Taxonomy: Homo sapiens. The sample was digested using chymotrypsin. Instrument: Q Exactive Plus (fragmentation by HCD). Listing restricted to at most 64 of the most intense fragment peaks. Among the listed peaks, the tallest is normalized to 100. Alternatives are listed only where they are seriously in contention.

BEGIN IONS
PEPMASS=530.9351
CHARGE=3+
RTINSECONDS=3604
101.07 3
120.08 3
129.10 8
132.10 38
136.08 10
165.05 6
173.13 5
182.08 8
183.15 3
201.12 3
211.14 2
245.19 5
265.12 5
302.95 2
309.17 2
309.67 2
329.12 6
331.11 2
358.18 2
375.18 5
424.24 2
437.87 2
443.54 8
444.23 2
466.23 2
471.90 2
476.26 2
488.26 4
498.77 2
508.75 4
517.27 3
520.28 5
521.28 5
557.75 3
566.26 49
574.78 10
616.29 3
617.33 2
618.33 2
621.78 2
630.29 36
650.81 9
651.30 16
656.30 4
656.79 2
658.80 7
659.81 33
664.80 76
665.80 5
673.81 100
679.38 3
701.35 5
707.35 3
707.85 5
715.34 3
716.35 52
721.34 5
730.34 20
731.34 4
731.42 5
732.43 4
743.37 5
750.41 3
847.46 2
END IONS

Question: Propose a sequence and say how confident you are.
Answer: RSMLQDREDQSIL
Estimated confidence: 0.99

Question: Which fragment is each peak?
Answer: 673.81 b11++ | 664.80 b11-H2O++ | 566.26 b9++ | 132.10 y1 | 630.29 b10++ | 730.34 b12++ | 721.34 b12-H2O++ | 375.18 b3 | 173.13 int(SI-CO) | 245.19 y2 | 488.26 b4 | 508.75 b8++ | 731.34 b6 | 101.07 imm. Q | 557.75 b9-NH3++ | 201.12 int(SI) | 444.23 b7++ | 621.78 b10-NH3++

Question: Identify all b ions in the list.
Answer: b3, b4, b6, b7, b8, b9, b10, b11 and b12.

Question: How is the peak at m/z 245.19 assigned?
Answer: At m/z 245.19 the ion is y2, which denotes the last 2 residues (IL), charge 1+.

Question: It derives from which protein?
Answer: Myosin-11 (MYH11, P35749), residues 163 to 175 (not unique: other genes encoding it, 1).